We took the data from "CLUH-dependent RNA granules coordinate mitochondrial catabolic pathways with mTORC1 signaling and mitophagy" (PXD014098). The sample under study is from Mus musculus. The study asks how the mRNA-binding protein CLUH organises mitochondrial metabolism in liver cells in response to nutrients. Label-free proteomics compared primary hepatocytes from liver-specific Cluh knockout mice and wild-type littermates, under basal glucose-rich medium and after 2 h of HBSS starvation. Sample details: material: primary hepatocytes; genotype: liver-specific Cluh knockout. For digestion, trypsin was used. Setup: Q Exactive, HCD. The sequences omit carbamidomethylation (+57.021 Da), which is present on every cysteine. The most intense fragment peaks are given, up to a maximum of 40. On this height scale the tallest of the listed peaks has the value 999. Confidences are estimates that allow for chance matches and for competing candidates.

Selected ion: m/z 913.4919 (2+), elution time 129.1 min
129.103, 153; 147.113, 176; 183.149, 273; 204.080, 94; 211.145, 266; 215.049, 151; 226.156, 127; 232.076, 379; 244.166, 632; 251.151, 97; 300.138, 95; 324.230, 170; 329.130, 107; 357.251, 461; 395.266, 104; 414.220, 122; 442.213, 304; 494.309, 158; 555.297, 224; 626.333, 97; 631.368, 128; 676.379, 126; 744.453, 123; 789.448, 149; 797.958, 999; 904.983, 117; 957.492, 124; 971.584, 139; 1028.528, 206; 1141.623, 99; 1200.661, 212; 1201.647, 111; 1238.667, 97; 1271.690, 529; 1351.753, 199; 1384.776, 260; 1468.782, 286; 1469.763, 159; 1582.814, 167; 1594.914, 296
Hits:
* ACPLLANDNILHHLPK - 99%
Modified residues: only the fixed ones | Molecular formula: C81H132N24O22S | Monoisotopic mass: 1824.9669 Da | Precursor error: +1.3 ppm | Bond coverage: 12 of 15 | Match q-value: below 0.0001 | Protein: Arylacetamide deacetylase (Aadac, Q99PG0) | Location: 318-333 | Organism: Mus musculus | Order taken from the database: A1-C2, N7-D8, N9-I10
What each peak is: {"129.103": "y1-H2O", "147.113": "y1", "183.149": "internal PL-CO", "204.080": "a2", "211.145": "internal PL", "226.156": "y2-H2O", "232.076": "b2", "244.166": "y2", "251.151": "internal LH", "324.230": "internal PLL", "329.130": "b3", "357.251": "y3", "395.266": "internal PLLA", "414.220": "a4", "442.213": "b4", "494.309": "y4", "555.297": "b5", "626.333": "b6", "631.368": "y5", "744.453": "y6", "789.448": "y14-NH3^2+", "797.958": "y14^2+", "904.983": "parent-NH3^2+", "971.584": "y8", "1200.661": "y10", "1271.690": "y11", "1384.776": "y12", "1582.814": "b14", "1594.914": "y14"}